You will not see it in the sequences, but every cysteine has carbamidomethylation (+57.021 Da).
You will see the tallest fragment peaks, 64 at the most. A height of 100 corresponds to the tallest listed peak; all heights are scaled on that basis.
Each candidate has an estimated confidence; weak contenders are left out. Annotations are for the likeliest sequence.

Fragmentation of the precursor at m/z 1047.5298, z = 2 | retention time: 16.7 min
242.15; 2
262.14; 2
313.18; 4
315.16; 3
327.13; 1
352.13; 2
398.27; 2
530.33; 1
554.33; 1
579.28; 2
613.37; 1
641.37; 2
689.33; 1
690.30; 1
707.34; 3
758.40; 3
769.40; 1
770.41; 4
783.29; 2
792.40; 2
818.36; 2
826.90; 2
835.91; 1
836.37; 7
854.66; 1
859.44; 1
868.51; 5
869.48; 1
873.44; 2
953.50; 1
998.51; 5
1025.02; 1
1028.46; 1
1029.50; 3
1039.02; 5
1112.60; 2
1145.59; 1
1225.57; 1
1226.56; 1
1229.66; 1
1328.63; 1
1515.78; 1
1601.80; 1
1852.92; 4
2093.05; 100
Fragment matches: y2 +DK at 262.14; y5 +SMV at 579.28; y6 +Q at 707.34; y7 +E at 836.37; y10 +EFL at 1225.57; y16 at 1852.92; b2 +LQ at 242.15; b3 +A at 313.18; b5 +LQ at 554.33; b6 +S at 641.37; b7 +Q[Deamidated] at 770.41; b8 +V at 869.48; b9 +E at 998.51; b10 +F at 1145.59; b13 +LEQ at 1515.78; y6-H2O at 689.33; y6-NH3 at 690.30; y7-H2O at 818.36; a6 at 613.37; p-NH3 2+ at 1039.02; y10 isotope at 1226.56
Shortlist:
1. LQALQSQ[Deamidated]VEFLEQSMVDK | good
PTMs: deamidation on Q7 | Molecular formula: C91H148N22O32S | Calculated monoisotopic mass: 2093.0351 Da | Matched intensity: 27% | Bonds covered: 12 of 17 | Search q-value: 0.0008 | Precursor neutral mass: 2093.045 Da

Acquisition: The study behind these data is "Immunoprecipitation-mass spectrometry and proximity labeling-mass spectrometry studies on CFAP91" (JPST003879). The sample was obtained from Mus musculus. The peptides come from proteins digested with trypsin.